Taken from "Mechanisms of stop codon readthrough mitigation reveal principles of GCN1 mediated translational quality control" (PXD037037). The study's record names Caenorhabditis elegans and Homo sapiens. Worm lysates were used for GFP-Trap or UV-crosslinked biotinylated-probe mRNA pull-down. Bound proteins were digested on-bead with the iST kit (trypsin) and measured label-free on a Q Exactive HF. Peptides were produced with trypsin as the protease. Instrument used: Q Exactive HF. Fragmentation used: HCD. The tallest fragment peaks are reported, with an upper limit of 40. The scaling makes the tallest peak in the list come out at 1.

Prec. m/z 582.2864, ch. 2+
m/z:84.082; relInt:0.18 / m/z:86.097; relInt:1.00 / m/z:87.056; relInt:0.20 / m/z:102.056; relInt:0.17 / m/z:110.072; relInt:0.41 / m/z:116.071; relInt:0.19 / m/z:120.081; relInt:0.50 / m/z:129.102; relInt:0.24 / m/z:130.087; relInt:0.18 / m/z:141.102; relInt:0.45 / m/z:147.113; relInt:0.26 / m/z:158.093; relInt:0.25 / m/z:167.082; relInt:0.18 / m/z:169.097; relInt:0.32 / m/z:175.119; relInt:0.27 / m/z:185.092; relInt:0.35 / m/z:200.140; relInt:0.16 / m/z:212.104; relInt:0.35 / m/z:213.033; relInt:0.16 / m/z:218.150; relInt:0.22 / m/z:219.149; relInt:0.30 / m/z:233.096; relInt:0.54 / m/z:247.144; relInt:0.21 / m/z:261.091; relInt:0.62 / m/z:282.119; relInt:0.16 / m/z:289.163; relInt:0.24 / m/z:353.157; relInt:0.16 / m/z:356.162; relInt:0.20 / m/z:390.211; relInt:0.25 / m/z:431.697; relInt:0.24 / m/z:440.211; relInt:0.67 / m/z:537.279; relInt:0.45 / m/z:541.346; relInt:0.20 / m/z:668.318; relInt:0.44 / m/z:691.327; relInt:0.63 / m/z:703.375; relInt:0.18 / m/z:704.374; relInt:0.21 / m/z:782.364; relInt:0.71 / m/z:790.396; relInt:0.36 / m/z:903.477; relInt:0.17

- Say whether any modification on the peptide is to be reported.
  No.

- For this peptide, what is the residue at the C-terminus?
  Residue: lysine (K).

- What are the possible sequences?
  EMIVGSEAEAK 0.99

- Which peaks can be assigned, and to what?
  [(147.113, "y(1)"), (218.150, "y(2)"), (691.327, "y(7)"), (790.396, "y(8)"), (903.477, "y(9)"), (261.091, "b(2)"), (129.102, "y(1)-H2O"), (130.087, "y(1)-NH3"), (200.140, "y(2)-H2O"), (356.162, "b(3)-H2O"), (102.056, "a(1)"), (233.096, "a(2)"), (84.082, "Imm-K-NH3"), (86.097, "Imm-L/I")]

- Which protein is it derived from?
  Mannosyl-oligosaccharide glucosidase (mogs-1, Q19426, Caenorhabditis elegans), residues 436 to 446.

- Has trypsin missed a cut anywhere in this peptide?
  No.

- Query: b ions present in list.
  b2.